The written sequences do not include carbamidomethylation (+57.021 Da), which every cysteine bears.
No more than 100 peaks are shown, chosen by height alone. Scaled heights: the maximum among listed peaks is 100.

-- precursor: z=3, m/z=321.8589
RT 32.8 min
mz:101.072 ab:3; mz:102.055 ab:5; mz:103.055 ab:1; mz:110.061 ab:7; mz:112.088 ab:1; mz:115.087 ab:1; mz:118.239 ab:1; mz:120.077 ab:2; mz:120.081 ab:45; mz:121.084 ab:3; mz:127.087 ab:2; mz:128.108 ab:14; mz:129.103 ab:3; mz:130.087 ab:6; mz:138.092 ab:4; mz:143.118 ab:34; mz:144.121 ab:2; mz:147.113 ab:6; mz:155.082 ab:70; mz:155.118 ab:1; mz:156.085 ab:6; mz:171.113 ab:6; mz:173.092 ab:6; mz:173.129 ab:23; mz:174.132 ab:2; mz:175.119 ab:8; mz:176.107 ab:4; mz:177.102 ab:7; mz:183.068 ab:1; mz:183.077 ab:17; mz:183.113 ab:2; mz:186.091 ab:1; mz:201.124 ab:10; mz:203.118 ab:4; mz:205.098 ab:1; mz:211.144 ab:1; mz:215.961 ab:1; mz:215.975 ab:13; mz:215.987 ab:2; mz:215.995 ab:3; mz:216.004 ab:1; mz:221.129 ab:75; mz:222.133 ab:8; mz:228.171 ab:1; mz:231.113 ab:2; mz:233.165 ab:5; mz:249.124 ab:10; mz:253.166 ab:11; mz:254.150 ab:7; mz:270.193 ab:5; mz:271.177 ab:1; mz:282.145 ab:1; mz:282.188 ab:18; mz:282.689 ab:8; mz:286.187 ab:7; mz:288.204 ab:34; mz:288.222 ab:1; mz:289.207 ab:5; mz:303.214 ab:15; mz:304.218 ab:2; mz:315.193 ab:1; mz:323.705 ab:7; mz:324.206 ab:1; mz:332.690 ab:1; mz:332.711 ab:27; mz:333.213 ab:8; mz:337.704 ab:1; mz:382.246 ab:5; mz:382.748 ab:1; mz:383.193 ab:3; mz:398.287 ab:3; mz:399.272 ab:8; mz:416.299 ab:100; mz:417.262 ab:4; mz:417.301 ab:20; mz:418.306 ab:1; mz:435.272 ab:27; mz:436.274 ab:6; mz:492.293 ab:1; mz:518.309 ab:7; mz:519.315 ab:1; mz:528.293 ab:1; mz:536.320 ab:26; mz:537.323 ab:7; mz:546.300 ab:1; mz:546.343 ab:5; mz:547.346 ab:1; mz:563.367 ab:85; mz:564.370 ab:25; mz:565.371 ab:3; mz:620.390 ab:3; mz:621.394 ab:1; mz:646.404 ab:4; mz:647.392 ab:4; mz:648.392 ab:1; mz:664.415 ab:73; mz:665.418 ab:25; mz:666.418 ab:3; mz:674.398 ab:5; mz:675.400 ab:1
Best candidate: EAVTFLRK [confident]
Modifications: none
Calculated mass: 962.5549 Da
Mass error: -0.0 ppm
Backbone bonds with an ion: 6 of 7
What each peak is:
- 147.113: y1+
- 303.214: y2+
- 416.299: y3+
- 563.367: y4+
- 282.188: y4++
- 664.415: y5+
- 332.711: y5++
- 382.246: y6++
- 129.103: y1-H2O+
- 130.087: y1-NH3+
- 286.187: y2-NH3+
- 398.287: y3-H2O+
- 399.272: y3-NH3+
- 546.343: y4-NH3+
- 646.404: y5-H2O+
- 647.392: y5-NH3+
- 323.705: y5-H2O++
- 183.077: b2-H2O+
- 282.145: b3-H2O+
- 383.193: b4-H2O+
- 102.055: a1+
- 173.092: a2+
- 143.118: internal AV-CO
- 171.113: internal AV
- 173.129: internal VT-CO
- 183.113: internal VT-H2O
- 201.124: internal VT
- 221.129: internal TF-CO
- 231.113: internal TF-H2O
- 249.124: internal TF
- 270.193: internal LR
- 417.262: internal FLR
- 518.309: internal TFLR
- 112.088: imm R-NH3
- 120.081: imm F
- 121.084: imm F iso1
- 144.121: internal AV-CO iso1
- 174.132: internal VT-CO iso1
- 222.133: internal TF-CO iso1
- 282.689: y4++ iso1
- 304.218: y2+ iso1
- 324.206: y5-H2O++ iso1
- 333.213: y5++ iso1
- 382.748: y6++ iso1
- 417.301: y3+ iso1
- 418.306: y3+ iso2
- 519.315: internal TFLR iso1
- 547.346: y4-NH3+ iso1
- 564.370: y4+ iso1
- 565.371: y4+ iso2
- 648.392: y5-NH3+ iso1
- 665.418: y5+ iso1
- 666.418: y5+ iso2

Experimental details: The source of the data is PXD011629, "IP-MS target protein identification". Experimental condition: material: SDS-PAGE gel band of immunoprecipitate; treatment: immunoprecipitation with monoclonal antibody; extract: antibody pull-down, in-gel digest. Proteins were digested with trypsin. These are HCD spectra.